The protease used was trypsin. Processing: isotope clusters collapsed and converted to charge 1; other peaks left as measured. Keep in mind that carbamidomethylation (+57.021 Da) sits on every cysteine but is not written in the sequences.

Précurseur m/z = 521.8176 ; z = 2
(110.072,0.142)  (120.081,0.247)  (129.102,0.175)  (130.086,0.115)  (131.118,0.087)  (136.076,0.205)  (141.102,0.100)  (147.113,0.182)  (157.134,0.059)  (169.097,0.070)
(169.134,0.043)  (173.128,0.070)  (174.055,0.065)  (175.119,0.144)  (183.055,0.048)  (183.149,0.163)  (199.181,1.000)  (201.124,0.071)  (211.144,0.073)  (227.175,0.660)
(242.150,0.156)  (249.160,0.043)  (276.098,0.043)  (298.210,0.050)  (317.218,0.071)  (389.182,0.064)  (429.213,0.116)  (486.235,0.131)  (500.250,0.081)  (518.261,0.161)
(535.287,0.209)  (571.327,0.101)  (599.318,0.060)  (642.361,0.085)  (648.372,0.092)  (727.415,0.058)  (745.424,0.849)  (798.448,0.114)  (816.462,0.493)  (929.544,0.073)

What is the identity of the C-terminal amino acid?
K, lysine.

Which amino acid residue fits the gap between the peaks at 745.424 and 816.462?
The step is 71.038; alanine (A) has residue mass 71.037 and matches it.

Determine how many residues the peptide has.
9 residues in total.

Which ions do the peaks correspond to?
[(199.181, "a2"), (745.424, "y6"), (227.175, "b2"), (816.462, "y7"), (535.287, "y4"), (147.113, "y1"), (129.102, "y1-H2O"), (183.149, "int. PI-CO"), (518.261, "y4-NH3"), (486.235, "int. PIW[Dioxidation]G"), (429.213, "int. PIW[Dioxidation]"), (130.086, "y1-NH3"), (141.102, "int. AP-CO"), (648.372, "y5"), (500.250, "int. APIW[Dioxidation]"), (929.544, "y8"), (211.144, "int. PI"), (317.218, "y3"), (169.097, "int. AP"), (389.182, "int. IW[Dioxidation]G"), (599.318, "int. PIW[Dioxidation]GL"), (298.210, "b3"), (276.098, "int. W[Dioxidation]G")]

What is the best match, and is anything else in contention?
ILAPIW[Dioxidation]GLK (very likely, 90%)

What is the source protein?
SFRICE_000112 (SFRICE_000112, A0A2H1VZ07, Spodoptera frugiperda), residues 687 to 695 (other genes whose proteins hold it: 1).

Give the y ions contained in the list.
y1, y3, y4, y5, y6, y7 and y8.

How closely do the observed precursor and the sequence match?
The m/z should be 521.8184 in theory, so the error is -1.6 ppm.

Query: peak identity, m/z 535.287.
mz=535.287; ion=y4; description=the last 4 residues (WGLK), charge 1+